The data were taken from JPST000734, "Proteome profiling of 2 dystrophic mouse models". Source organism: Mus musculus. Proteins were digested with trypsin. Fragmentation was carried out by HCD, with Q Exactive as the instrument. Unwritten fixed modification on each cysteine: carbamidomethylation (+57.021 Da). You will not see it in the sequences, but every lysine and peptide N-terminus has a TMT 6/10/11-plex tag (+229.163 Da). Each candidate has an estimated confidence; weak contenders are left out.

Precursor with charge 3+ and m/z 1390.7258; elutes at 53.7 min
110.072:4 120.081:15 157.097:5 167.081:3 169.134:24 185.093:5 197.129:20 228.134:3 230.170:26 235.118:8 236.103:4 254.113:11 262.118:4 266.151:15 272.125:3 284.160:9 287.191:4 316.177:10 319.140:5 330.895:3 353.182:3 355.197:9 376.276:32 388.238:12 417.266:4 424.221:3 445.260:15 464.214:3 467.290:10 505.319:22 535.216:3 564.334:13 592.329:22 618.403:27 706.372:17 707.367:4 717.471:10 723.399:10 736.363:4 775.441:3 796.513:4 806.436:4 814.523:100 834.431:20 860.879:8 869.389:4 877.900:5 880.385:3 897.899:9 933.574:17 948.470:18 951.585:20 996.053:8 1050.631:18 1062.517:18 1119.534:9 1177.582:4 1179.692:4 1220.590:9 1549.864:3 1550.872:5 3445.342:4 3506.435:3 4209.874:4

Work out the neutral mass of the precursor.
It is 4169.156 Da, since (m/z − 1.00728) × 3 gives that value.

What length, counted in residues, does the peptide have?
37 residues.

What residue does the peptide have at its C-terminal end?
It is lysine (K).

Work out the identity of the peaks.
| m/z | ion |
|---|---|
| 376.276 | y1 +K |
| 505.319 | y2 +E |
| 618.403 | y3 +L |
| 717.471 | y4 +V |
| 814.523 | y5 +P |
| 951.585 | y6 +H |
| 1179.692 | y8 +EV |
| 1549.864 | y12 |
| 775.441 | y12++ |
| 996.053 | y17++ |
| 287.191 | b1 +G |
| 388.238 | b2 +T |
| 445.260 | b3 +G |
| 592.329 | b4 +F |
| 706.372 | b5 +N |
| 834.431 | b6 +Q |
| 948.470 | b7 +N |
| 1062.517 | b8 +N |
| 1119.534 | b9 +G |
| 1220.590 | b10 +T |
| 796.513 | y5-H2O |
| 933.574 | y6-H2O |
| 467.290 | y6-H2O++ |
| 417.266 | a3 |
| 564.334 | a4 |
| 806.436 | a6 |
| 157.097 | int(GV) |
| 167.081 | int(SP-H2O) |
| 169.134 | int(VP-CO) |
| 185.093 | int(SP) |
| 197.129 | int(VP) |
| 228.134 | int(GLG) |
| 235.118 | int(HP) |
| 254.113 | int(SPS-H2O) |
| 262.118 | int(FN) |
| 266.151 | int(PVS-H2O) |
| 272.125 | int(SPS) |
| 284.160 | int(PVS) |
| 319.140 | int(GFN) |
| 355.197 | int(PVSA) |
| 110.072 | immonium H |
| 120.081 | immonium F |
| 230.170 | tag ion |
| 1550.872 | y12 isotope |

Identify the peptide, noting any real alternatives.
  GTGFNQNNGTGSENFGLGVVPVSASPSSVEVHPVLEK (99%)

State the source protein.
YTH domain-containing family protein 3 (Ythdf3, Q8BYK6), residues 361 to 397.

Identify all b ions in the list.
b1, b2, b3, b4, b5, b6, b7, b8, b9 and b10.

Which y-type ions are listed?
y1, y2, y3, y4, y5, y6, y8, y12 and y17.